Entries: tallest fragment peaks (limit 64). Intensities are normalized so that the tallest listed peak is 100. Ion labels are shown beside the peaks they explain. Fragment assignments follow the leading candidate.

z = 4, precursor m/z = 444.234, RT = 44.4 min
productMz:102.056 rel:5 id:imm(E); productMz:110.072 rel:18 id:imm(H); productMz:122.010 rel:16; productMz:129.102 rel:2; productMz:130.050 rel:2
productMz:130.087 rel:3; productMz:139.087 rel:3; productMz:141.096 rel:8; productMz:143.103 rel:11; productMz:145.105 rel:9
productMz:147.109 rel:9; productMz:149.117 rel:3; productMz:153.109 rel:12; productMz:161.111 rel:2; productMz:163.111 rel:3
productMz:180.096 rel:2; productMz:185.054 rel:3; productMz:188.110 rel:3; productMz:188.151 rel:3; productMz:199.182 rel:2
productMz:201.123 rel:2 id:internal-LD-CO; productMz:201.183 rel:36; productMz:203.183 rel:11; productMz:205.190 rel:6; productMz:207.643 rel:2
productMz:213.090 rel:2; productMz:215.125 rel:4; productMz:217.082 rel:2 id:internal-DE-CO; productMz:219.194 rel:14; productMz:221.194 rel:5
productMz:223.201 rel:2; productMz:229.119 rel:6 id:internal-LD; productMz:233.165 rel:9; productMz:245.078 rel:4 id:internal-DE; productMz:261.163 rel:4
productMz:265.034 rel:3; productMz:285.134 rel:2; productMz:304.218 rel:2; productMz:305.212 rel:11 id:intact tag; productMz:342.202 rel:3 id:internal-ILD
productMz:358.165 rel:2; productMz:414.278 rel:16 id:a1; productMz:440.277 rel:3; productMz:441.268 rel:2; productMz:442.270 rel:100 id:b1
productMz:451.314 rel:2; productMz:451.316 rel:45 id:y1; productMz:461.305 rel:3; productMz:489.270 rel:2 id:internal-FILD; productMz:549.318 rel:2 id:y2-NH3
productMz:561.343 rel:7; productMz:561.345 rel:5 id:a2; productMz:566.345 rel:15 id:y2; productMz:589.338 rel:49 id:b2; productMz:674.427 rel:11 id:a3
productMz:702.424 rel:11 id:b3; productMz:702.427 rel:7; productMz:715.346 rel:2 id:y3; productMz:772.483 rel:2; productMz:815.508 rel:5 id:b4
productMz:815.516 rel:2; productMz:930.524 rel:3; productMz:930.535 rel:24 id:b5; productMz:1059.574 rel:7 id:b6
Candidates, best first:
#1 (itraq8)-HFILDEC(mmts)DK(itraq8), 0.99
Modified residues: an iTRAQ 8-plex tag on the N-terminus, methylthio (MMTS) blocking on C7 and an iTRAQ 8-plex tag on K9; Elemental formula: C64[13C]14H124N18[15N]2O22S2; Theoretical neutral mass: 1772.9051 Da; Bond coverage: 8 of 8; Protein: Spliceosome RNA helicase DDX39B (DDX39B, Q13838); Position in protein: 192-200; Taxon: Homo sapiens; Neutral mass: 1772.907 Da

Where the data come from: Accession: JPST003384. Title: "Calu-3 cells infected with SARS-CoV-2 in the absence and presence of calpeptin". Sample species: Homo sapiens. Conditions of this sample: strain: Calu-3; material: cells. Enzyme: trypsin. Instrument: TripleTOF 5600.